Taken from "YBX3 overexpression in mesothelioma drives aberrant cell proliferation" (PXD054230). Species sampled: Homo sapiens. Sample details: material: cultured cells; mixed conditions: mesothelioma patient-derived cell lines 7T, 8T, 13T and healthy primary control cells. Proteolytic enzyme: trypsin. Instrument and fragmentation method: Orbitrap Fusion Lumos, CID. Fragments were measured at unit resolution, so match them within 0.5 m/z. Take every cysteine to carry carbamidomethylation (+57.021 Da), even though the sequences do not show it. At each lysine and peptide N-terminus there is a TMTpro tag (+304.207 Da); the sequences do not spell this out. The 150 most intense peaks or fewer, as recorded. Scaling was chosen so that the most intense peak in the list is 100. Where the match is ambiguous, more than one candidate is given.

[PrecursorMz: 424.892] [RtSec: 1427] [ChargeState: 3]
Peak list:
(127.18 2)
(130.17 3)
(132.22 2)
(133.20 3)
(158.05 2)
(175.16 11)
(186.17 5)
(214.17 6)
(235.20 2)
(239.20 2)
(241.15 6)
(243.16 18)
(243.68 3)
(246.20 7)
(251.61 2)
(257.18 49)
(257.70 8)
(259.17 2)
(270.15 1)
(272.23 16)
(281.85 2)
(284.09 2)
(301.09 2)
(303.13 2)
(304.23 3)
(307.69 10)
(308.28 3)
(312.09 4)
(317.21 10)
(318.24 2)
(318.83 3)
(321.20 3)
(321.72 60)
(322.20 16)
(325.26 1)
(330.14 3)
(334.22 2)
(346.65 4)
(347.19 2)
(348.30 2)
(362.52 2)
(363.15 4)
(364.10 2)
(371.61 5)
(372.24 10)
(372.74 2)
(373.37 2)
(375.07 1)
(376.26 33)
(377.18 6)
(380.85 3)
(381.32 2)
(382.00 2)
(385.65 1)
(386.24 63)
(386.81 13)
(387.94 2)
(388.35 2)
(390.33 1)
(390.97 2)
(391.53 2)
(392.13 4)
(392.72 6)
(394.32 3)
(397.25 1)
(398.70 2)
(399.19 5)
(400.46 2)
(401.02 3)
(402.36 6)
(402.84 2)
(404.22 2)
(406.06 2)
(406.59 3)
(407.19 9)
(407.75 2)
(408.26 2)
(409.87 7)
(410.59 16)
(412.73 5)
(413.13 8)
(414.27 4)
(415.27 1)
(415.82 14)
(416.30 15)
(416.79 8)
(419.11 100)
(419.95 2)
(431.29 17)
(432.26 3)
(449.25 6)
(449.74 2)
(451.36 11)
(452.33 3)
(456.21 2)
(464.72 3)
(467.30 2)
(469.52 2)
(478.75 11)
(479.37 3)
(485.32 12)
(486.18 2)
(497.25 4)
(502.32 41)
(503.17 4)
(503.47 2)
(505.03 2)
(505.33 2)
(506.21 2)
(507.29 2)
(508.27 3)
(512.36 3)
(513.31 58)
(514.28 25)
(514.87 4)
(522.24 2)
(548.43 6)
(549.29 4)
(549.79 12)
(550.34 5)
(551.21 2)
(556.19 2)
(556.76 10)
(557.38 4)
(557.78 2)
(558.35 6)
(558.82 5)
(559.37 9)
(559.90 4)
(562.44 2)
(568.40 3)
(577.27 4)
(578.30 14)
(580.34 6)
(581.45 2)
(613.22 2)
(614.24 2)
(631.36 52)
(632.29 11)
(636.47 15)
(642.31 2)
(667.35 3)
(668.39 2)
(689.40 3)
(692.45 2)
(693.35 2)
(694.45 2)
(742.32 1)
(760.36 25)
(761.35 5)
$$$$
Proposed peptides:
1. AHEEANAAR (0.99)
Molecular formula: C46[13C]7H86N16[15N]2O18 | Monoisotopic mass: 1271.6543 Da | Explained intensity: 52% | Bonds covered: 8 of 8 | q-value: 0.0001 | From protein: U4/U6 small nuclear ribonucleoprotein Prp3 (PRPF3, O43395) | Location: 510-518 | Residues whose order the peaks leave open: none
Assignments: 175.16 y1; 246.20 y2; 257.18 b2^2; 317.21 y3; 321.72 b3^2; 376.26 b1; 377.18 b1 iso1; 386.24 b4^2; 419.11 prec-18^3; 431.29 y4; 432.26 y4 iso1; 478.75 b6^2; 485.32 a2 or y5-17; 502.32 y5; 503.17 y5 iso1; 513.31 b2; 549.79 b8^2; 631.36 y6; 632.29 y6 iso1; 760.36 y7; 761.35 y7 iso1